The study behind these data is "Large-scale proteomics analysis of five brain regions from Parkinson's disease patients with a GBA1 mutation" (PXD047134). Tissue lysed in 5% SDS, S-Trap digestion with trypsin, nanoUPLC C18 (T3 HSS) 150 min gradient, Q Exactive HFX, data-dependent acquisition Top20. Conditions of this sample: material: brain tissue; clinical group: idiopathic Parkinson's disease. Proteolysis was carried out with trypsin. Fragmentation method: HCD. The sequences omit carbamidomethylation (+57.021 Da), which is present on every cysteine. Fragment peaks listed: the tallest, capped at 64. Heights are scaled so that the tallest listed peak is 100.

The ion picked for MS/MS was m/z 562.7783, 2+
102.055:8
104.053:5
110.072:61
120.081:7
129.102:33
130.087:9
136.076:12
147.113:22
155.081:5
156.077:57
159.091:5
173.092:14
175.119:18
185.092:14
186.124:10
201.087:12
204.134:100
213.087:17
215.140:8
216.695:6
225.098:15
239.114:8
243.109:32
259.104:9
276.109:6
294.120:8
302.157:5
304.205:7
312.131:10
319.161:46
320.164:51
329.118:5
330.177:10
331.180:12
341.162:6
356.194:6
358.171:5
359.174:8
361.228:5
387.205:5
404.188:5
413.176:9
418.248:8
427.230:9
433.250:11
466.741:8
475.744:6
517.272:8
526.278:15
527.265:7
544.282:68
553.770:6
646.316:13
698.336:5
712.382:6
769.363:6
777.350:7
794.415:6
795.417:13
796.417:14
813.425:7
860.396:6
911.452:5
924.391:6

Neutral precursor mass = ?
(m/z − 1.00728) × 2 = 1123.542 Da.

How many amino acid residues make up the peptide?
A total of 10 residues.

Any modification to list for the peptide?
Negative.

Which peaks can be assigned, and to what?
y1 156.077; y2 243.109; y3 356.194; y4 427.230; y6 712.382; y7 813.425; y8 2+ 475.744; b3 312.131; b4 413.176; b7 769.363; y2-H2O 225.098; y7-H2O 795.417; y8-H2O 2+ 466.741; b3-H2O 294.120; parent-H2O 2+ 553.770; int TWV 387.205; H immonium 110.072; W immonium 159.091

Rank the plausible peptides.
{"SSHTWVALSH": "confident, 99%"}

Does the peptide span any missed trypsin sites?
None.

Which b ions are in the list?
b3, b4 and b7.

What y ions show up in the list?
y1, y2, y3, y4, y6, y7 and y8.

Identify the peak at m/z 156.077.
m/z 156.077 corresponds to y1, i.e. the last residue (H), charge 1+.